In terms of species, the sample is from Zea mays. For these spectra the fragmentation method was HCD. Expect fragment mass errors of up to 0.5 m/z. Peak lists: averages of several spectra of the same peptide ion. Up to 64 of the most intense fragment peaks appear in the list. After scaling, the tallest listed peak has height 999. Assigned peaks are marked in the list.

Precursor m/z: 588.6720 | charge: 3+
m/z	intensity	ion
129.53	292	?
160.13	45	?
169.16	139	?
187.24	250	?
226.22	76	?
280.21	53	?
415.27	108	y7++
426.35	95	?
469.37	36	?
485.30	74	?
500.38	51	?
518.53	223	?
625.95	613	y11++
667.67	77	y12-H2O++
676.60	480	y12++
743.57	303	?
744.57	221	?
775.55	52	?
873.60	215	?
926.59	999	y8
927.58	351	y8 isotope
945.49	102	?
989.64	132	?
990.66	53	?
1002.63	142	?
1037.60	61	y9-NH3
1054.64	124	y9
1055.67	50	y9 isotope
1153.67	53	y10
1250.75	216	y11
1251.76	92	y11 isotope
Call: VVTLTPVQPQKPVDSR
Certainty: fairly high
Mods: none | Share of listed intensity explained: 56%